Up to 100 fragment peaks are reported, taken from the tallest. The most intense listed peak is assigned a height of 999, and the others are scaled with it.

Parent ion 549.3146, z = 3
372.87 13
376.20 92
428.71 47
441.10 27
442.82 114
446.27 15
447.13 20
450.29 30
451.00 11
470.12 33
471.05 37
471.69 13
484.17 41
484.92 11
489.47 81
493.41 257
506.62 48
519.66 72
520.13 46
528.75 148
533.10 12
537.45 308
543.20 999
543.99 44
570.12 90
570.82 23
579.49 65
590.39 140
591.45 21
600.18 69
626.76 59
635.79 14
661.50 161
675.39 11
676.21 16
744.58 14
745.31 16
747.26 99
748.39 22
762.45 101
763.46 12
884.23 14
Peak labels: 376.20 is y1 +K[TMT6plex] | 489.47 is y2 +I | 590.39 is y3 +T | 661.50 is y4 +A | 762.45 is y5 +T | 450.29 is y6^2+ +H | 747.26 is b5 | 442.82 is b6^2+ +H | 493.41 is b7^2+ +T | 528.75 is b8^2+ +A | 579.49 is b9^2+ +T | 570.12 is b9-18^2+ | 543.20 is parent-18^3+ | 748.39 is b5 M+1 | 763.46 is y5 M+1
Assignment: [TMT6plex]-EYPGAHTATIK[TMT6plex]
Estimated confidence: secure
PTMs: a TMT 6/10/11-plex tag on the N-terminus and a TMT 6/10/11-plex tag on K11; Chemical formula: C69[13C]8H122N16[15N]2O21; Calculated monoisotopic mass: 1644.9241 Da; Precursor error: -1.3 ppm; Explained intensity: 70%; Bonds covered: 6 of 10; From protein: Glutamate receptor 2 (Gria2, P23819); Protein's organism: Mus musculus; Precursor neutral mass: 1644.922 Da

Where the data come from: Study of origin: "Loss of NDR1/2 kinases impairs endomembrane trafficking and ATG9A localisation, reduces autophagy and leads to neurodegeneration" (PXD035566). Material from Mus musculus was analysed. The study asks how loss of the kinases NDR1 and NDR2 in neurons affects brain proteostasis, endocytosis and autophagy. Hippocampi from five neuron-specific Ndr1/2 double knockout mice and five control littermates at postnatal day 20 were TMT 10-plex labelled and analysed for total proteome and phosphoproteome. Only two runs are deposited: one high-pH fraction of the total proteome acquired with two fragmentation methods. Conditions of this sample: strain: C57BL/6J background; material: hippocampus; time: postnatal day 20; extract: total proteome (phospho-enrichment flow-through), high-pH reversed-phase fraction; tmt mix: 5 control and 5 Ndr1/2 double knockout hippocampi; fraction: high-pH fraction 4. Enzyme used for proteolysis: trypsin. Spectra from Orbitrap Eclipse, fragmentation method CID. Expect fragment mass errors of up to 0.5 m/z.